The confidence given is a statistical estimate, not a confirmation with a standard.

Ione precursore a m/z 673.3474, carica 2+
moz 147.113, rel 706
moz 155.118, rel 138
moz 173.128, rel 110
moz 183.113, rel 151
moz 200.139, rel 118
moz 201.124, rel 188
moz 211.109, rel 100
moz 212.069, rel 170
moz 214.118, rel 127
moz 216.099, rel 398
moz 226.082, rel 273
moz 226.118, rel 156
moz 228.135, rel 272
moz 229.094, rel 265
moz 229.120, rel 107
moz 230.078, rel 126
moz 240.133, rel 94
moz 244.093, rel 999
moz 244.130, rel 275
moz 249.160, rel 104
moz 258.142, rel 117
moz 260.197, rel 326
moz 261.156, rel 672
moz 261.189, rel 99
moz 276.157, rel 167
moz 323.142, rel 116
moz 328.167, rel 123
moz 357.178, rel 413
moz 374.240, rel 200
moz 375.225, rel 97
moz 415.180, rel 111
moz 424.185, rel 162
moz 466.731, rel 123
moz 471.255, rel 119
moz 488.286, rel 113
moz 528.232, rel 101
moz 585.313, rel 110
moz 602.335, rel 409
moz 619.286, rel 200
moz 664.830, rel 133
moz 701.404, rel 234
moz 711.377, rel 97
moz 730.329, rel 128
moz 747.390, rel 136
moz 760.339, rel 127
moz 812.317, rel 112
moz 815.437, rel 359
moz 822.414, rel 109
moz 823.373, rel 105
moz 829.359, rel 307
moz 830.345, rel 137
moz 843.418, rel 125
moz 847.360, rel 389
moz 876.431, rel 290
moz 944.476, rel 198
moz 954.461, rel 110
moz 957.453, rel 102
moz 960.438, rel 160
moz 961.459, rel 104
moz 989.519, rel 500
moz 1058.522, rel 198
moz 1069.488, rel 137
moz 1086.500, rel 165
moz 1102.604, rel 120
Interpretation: NEIIEKEDDIK (prob. 0.99)
PTMs: none; Bonds covered: 7 of 10; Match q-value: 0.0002; Measured neutral mass: 1344.680 Da; Order not fixed by the main ion series: N1-E2, K6-D8
Marked peaks:
147.113 → y1
260.197 → y2
375.225 → y3
747.390 → y6
876.431 → y7
989.519 → y8
1102.604 → y9
244.093 → b2
357.178 → b3
1086.500 → b9
226.082 → b2-H2O
216.099 → a2
664.830 → p-NH3 2+
Probably mixed in: INDKC[Carbamidomethyl]ESINENVNNINK, charge 3, m/z 673.33; its peaks: b2 228.135, y2 261.156, y3 374.240, b4 471.255, y4 488.286, y7 815.437, b7 847.360, y8 944.476, y9 1058.522

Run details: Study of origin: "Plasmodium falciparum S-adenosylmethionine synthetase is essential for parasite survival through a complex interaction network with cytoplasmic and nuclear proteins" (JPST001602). The proteins underwent trypsin digestion. The fragmentation method was HCD.